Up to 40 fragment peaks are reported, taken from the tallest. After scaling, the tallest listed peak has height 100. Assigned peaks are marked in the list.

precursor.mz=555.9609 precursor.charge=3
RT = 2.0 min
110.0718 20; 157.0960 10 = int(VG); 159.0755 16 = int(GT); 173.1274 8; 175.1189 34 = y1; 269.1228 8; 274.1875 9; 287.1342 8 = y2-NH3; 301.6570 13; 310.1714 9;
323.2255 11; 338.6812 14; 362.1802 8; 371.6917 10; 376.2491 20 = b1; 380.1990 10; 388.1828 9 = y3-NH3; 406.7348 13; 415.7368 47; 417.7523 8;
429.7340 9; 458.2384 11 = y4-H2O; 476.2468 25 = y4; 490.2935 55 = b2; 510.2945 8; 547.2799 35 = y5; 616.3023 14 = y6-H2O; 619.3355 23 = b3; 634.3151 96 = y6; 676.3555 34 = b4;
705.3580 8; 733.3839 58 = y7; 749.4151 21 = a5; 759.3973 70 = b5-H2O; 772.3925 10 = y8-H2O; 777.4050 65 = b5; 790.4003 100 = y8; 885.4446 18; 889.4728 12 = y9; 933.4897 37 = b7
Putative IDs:
#1 (tmtpro)-ANEGTVGVSAATER (0.99)
PTMs: a TMTpro tag on the N-terminus | Intensity explained: 77% | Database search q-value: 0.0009 | From protein: Alkaline phosphatase, tissue-nonspecific isozyme (ALPL, P05186) | Measured neutral mass: 1664.861 Da | Stretches of unproven order: A11-E13

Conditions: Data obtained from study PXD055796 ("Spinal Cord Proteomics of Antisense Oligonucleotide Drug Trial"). Biological source: Homo sapiens. Sample details: run type: fraction series; material: spinal cord tissue; extract: high-pH reversed-phase peptide fraction; fraction: 43. The digest was prepared with trypsin. Fragmentation by HCD; spectra measured on Orbitrap Astral.